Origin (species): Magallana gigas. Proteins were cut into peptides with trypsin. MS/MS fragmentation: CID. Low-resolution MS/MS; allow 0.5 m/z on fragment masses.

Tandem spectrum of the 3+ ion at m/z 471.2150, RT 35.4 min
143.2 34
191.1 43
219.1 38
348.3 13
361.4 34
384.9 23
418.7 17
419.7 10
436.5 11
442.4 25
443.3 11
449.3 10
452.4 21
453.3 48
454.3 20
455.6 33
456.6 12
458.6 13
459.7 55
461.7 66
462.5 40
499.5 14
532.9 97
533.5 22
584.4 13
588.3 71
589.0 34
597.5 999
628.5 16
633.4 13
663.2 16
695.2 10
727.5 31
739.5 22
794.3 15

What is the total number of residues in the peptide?
Residues: 11.

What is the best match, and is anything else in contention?
* SMEEVDENFRR 95%

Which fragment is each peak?
- 361.4: y5²⁺
- 532.9: y8²⁺
- 597.5: y9²⁺
- 442.4: y10³⁺
- 219.1: b2
- 588.3: y9-H2O²⁺
- 191.1: a2

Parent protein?
pyruvate carboxylase (CGI_10017251, K1QHI5), residues 394 to 404; number of other genes with the same peptide: 1.

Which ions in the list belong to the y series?
y5, y8, y9 and y10.